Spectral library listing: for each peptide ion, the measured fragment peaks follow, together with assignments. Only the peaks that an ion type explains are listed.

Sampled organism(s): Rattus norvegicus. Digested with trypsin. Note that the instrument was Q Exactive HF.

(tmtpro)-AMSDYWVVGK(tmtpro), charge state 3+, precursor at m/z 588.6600
BEGIN PEAKS
* 136.08 -- 30 "immonium Y"
* 159.09 -- 95 "immonium W"
* 305.21 -- 9 "tag ion"
* 348.26 -- 2 "a1"
* 350.15 -- 2 "int YW"
* 376.25 -- 9 "b1"
* 451.32 -- 33 "y1"
* 507.29 -- 7 "b2"
* 508.34 -- 67 "y2"
* 594.32 -- 5 "b3"
* 607.41 -- 49 "y3"
* 706.48 -- 11 "y4"
* 709.35 -- 83 "b4"
* 844.42 -- 16 "a5"
* 872.41 -- 100 "b5"
* 1030.50 -- 10 "a6"
* 1058.49 -- 23 "b6"
* 1157.56 -- 2 "b7"
END PEAKS
Match confidence: near certain, 99%

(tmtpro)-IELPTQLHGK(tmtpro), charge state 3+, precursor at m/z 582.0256
BEGIN PEAKS
* 110.07 -- 51 "immonium H"
* 171.11 -- 3 "int PT-CO"
* 181.10 -- 7 "int PT-H2O"
* 195.09 -- 3 "int HG"
* 199.11 -- 3 "int PT"
* 223.16 -- 2 "int LH-CO"
* 251.15 -- 3 "int LH"
* 305.21 -- 8 "tag ion"
* 309.16 -- 7 "int PTQ-H2O"
* 327.17 -- 9 "int PTQ"
* 390.30 -- 5 "a1"
* 418.30 -- 15 "b1"
* 440.25 -- 3 "int LPTQ"
* 451.32 -- 19 "y1"
* 508.34 -- 74 "y2"
* 519.35 -- 3 "a2"
* 547.34 -- 46 "b2"
* 632.43 -- 9 "a3"
* 642.41 -- 2 "b3-H2O"
* 645.40 -- 87 "y3"
* 660.42 -- 100 "b3"
* 757.48 -- 2 "b4"
* 758.48 -- 17 "y4"
* 830.53 -- 2 "a5"
* 840.51 -- 15 "b5-H2O"
* 858.53 -- 19 "b5"
* 869.52 -- 6 "y5-NH3"
* 886.54 -- 3 "y5"
* 958.59 -- 6 "a6"
* 968.57 -- 10 "b6-H2O"
* 986.58 -- 29 "b6"
* 1071.67 -- 3 "a7"
* 1084.64 -- 24 "y7"
* 1099.67 -- 14 "b7"
* 1197.73 -- 4 "y8"
* 1236.73 -- 4 "b8"
* 1308.76 -- 2 "y9-H2O"
* 1744.06 -- 46 "p"
END PEAKS
Match confidence: near certain, 99%